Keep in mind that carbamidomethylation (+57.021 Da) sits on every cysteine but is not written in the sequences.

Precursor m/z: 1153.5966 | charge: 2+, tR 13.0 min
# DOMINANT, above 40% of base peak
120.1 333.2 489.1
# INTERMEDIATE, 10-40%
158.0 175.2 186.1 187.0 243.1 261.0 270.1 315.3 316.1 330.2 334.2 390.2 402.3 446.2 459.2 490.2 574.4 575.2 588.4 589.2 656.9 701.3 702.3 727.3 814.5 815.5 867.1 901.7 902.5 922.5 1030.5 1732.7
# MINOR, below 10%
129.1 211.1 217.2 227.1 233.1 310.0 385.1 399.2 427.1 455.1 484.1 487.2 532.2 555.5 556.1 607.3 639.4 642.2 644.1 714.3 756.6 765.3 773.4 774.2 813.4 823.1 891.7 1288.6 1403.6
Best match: NAFLESELDEKESLLVSVQR, very high, 99%
PTMs: none; Error: -0.7 ppm; Intensity explained: 58%; Bonds covered: 14 of 19; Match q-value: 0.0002; Precursor neutral mass: 2305.179 Da; Stretches of unproven order: N1-A2, E7-L8, D9-K11, V18-Q19
Annotation: b3 = 333.2, immonium F = 120.1, y4 = 489.1, b2 = 186.1, a2 or y1-NH3 = 158.0, y8 = 901.7, b3-H2O = 315.3, y1 = 175.2, y5 = 588.4, y12^2 = 702.3, y6 = 701.3, y7 = 814.5, b5 = 575.2, b4 = 446.2, y8 13C = 902.5, y9 = 1030.5, y4 13C = 490.2, y3 = 402.3, b6-H2O or y11^2 = 644.1, b7-NH3 = 774.2, y3-NH3 = 385.1, b7-H2O = 773.4, y14^2 = 823.1

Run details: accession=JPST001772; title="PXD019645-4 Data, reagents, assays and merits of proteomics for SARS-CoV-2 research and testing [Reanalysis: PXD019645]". Protease: trypsin. Instrument: Orbitrap Fusion Lumos. MS2 resolution: low (0.5 m/z tolerance).